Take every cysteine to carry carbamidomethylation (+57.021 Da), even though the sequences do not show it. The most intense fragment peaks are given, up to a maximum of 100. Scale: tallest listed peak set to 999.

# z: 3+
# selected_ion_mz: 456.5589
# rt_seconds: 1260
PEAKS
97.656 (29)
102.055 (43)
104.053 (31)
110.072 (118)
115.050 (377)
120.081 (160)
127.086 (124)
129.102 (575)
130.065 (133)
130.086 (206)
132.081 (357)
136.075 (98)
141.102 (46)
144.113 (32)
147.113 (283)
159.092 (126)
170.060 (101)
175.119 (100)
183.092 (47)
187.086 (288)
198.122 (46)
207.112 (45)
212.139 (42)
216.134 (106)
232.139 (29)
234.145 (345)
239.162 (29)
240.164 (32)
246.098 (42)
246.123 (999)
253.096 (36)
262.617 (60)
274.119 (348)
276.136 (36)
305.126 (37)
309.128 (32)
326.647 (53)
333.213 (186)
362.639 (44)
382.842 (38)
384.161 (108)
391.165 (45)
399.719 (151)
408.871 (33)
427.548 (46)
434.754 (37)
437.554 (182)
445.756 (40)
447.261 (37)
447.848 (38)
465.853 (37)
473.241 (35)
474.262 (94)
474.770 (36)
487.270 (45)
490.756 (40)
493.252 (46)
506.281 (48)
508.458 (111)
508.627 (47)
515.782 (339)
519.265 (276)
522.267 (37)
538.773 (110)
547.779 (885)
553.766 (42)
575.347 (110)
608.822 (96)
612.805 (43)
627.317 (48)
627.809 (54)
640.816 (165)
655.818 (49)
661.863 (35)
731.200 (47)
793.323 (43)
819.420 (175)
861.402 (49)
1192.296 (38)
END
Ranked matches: {"SWM(+15.99)KDEK(+114.04)VSK": 0.99}
Elemental formula: C58H94N16O20S | Calculated monoisotopic mass: 1366.6551 Da | Explained intensity: 55% | Bonds covered: 8 of 9 | Species: Mus musculus | Neutral mass: 1366.655 Da | Residues the ladder does not order: D5-E6
Ions assigned: Imm-E at 102.055, Imm-M at 104.053, y1-H2O at 129.102, y1-NH3 at 130.086, y1 at 147.113, Imm-W at 159.092, y2-H2O at 216.134, y2 at 234.145, a2 at 246.123, b2 at 274.119, M(+15.99)K internal at 276.136, y3 at 333.213, M(+15.99)KD internal at 391.165, y9 3+ at 427.548, y7 2+ at 474.262, y8-CH4SO 2+ at 515.782, y8-H2O 2+ at 538.773, y8 2+ at 547.779, y4 at 575.347, y9-CH4SO 2+ at 608.822, y9 2+ at 640.816, b6 at 793.323, y6 at 819.420

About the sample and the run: The biological material was derived from Mus musculus. Urea lysis, DTT reduction, iodoacetamide alkylation, trypsin digestion, C18 desalting, K-ε-GG antibody enrichment (PTMScan); nanoLC on 30 cm C18 column, Q Exactive Plus data-dependent top 10, positive mode. Sample conditions: material: macrophages; treatment: lipopolysaccharide; extract: K-ε-GG ubiquitin remnant peptide enrichment. Digested with trypsin. Acquired with HCD fragmentation.